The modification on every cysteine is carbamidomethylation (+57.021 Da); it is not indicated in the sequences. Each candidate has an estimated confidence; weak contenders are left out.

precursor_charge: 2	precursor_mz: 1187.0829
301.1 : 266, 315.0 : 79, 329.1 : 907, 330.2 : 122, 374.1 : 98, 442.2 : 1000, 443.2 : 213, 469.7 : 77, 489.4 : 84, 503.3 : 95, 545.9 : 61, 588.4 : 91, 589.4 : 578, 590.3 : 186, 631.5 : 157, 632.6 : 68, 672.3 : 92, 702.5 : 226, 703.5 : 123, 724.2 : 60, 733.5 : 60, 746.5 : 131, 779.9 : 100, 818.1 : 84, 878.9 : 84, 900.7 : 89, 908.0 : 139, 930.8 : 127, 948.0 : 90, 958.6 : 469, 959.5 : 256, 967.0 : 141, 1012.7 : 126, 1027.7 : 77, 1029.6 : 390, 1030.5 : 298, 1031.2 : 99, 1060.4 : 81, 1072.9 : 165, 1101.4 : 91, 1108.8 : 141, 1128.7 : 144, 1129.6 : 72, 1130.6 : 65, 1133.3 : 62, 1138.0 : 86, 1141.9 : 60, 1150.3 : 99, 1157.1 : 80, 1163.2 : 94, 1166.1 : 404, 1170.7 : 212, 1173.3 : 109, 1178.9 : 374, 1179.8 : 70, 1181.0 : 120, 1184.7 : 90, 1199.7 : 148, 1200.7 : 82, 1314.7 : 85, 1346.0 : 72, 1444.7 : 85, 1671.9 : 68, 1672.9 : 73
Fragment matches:
- 374.1: y3
- 503.3: y4
- 631.5: y5
- 746.5: y6
- 958.6: y8
- 1029.6: y9
- 1128.7: y10
- 1199.7: y11
- 1314.7: y12
- 1671.9: y15
- 1072.9: y19^2+
- 329.1: b3
- 442.2: b4
- 589.4: b5
- 702.5: b6
- 930.8: b8
- 301.1: a3
- 443.2: b4 M+1
- 590.3: b5 M+1
- 632.6: y5 M+1
- 703.5: b6 M+1
- 959.5: y8 M+1
- 1030.5: y9 M+1
- 1129.6: y10 M+1
- 1200.7: y11 M+1
- 1672.9: y15 M+1
Assignment: [+43.0058]-ADVIFLDLEDAVAPDDKEQAR 90%
Monoisotopic mass: 2372.1496 Da | Explained intensity: 61% | Protein: CoA ester lyase (mclA, P71503) | Residues: 36-56 | Order not shown by the fragments: A1-D2, D7-L8, P14-D15, Q19-R21

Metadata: Species sampled: Methylorubrum extorquens PA1. Sample conditions: strain: PA1; material: bacterial cells. Peptides were generated by digestion with trypsin. Mass spectrometer: Orbitrap Fusion. Fragmentation method: HCD. Fragment tolerance: 0.5 m/z.